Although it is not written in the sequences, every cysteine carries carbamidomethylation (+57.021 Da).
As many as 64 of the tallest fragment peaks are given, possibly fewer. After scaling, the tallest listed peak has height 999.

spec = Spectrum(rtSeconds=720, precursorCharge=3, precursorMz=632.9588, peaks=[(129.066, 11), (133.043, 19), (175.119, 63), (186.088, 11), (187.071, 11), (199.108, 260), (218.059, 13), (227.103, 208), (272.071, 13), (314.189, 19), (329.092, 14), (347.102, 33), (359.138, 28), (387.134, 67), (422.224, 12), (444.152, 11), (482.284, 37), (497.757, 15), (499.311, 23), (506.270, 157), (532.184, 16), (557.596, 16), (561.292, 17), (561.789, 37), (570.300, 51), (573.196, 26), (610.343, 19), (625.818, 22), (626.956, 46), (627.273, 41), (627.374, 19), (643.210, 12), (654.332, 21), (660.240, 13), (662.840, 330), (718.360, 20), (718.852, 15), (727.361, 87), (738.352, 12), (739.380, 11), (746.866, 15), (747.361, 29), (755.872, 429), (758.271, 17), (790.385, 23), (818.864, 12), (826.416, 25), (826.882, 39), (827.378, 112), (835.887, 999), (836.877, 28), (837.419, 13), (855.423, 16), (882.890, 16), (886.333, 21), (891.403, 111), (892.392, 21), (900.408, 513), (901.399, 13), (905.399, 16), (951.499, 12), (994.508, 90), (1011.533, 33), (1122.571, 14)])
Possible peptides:
* PECGEGQQPASEQPARR [confident, 99%]
PTMs: only the fixed ones; Chemical formula: C75H121N27O29S; Calculated mass: 1895.8544 Da; Precursor mass error: +0.1 ppm; Bonds covered: 11 of 16; Neutral mass: 1895.855 Da
Peak labels: {"133.043": "imm C(cam)", "175.119": "y1+", "186.088": "internal GQ", "187.071": "internal GE", "199.108": "a2+", "218.059": "internal CG", "227.103": "b2+", "314.189": "y5++", "329.092": "internal ECG-H2O", "347.102": "internal ECG", "359.138": "a3+", "387.134": "b3+", "422.224": "y7++", "444.152": "b4+", "482.284": "y4-NH3+", "497.757": "y9-NH3++", "499.311": "y4+", "506.270": "y9++", "557.596": "y15+++", "561.292": "y10-H2O++", "561.789": "y10-NH3++", "570.300": "y10++", "573.196": "b5+", "610.343": "y5-NH3+", "625.818": "y11-NH3++", "626.956": "parent-H2O+++", "627.374": "y5+", "654.332": "y12-NH3++", "662.840": "y12++", "718.360": "y13-H2O++", "718.852": "y13-NH3++", "727.361": "y13++", "739.380": "y6-NH3+", "746.866": "y14-H2O++", "747.361": "y14-NH3++", "755.872": "y14++", "758.271": "b7+", "826.416": "y7-NH3+", "826.882": "y15-H2O++", "827.378": "y15-NH3++", "835.887": "y15++", "886.333": "b8+", "891.403": "y16-H2O++", "900.408": "y16++", "994.508": "y9-NH3+", "1011.533": "y9+", "1122.571": "y10-NH3+"}

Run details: Sample conditions: run type: standard. The experiment used HCD for fragmentation. Sample: chemically synthesised peptides.